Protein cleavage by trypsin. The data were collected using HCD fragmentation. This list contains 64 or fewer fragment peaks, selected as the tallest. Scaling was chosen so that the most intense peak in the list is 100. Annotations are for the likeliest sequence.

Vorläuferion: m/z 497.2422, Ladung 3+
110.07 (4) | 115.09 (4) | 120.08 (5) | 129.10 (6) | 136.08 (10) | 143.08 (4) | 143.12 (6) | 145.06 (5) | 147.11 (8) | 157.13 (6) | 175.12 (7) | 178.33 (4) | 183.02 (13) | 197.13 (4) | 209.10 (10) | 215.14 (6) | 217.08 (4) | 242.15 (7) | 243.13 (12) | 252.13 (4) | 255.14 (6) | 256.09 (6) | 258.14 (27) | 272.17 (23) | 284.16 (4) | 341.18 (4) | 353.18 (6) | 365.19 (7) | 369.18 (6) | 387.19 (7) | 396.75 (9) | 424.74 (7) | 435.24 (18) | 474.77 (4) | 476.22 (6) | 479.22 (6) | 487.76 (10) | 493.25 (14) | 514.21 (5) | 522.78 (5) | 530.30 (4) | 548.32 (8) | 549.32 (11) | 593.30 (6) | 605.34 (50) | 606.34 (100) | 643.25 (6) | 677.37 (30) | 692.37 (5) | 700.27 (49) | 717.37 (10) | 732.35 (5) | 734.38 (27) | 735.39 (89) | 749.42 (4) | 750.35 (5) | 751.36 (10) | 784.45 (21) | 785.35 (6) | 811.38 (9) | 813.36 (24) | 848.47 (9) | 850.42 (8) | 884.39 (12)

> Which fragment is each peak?
- y_1 +K, 147.11
- y_3 +MS, 365.19
- y_4 +Q, 493.25
- y_6 +AL, 677.37
- b_3 +REC(+125.05), 514.21
- b_4 +E, 643.25
- b_5 +G, 700.27
- b_6 +L, 813.36
- b_7 +A, 884.39
- y_1-18, 129.10
- y_4-17, 476.22

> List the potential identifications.
REC(+125.05)EGLALQMSK
Reliability: 99%
Not ruled out: none close